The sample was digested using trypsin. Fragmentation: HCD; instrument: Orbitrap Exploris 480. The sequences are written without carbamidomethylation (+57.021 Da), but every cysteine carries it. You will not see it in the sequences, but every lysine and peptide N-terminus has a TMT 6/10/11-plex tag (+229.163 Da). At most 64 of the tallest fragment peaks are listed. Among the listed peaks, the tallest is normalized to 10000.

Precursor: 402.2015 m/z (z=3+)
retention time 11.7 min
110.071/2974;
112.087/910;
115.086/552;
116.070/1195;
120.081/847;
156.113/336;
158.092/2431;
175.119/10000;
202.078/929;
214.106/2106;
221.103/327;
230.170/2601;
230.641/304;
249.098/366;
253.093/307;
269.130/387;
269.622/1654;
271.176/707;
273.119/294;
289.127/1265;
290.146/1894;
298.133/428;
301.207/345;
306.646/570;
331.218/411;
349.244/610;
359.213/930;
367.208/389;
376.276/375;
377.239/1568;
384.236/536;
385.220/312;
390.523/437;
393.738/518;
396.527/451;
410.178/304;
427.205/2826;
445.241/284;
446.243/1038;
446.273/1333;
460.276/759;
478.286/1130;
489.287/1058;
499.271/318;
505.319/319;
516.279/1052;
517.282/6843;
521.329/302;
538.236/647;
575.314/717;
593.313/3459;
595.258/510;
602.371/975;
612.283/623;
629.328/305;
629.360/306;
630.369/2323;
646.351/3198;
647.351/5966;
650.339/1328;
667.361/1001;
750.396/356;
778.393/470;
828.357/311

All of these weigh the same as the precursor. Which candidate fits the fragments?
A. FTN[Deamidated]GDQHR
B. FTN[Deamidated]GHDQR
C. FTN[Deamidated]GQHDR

C

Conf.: 99%
Peak labels: 110.071 (H immonium), 112.087 (R-NH3 immonium), 120.081 (F immonium), 158.092 (y1-NH3), 175.119 (y1), 214.106 (y3^2), 230.170 (cleaved tag), 253.093 (HD internal), 269.130 (y4-H2O^2), 269.622 (y4-NH3^2), 273.119 (y2-NH3), 290.146 (y2), 298.133 (y5-NH3^2), 306.646 (y5^2), 349.244 (a1), 377.239 (b1), 396.527 (precursor-NH3^3), 410.178 (y3-NH3), 427.205 (y3), 460.276 (b2-H2O), 478.286 (b2), 538.236 (y4-NH3), 593.313 (b3), 595.258 (y5-NH3), 612.283 (y5), 650.339 (b4), 750.396 (a5), 778.393 (b5), 828.357 (y7)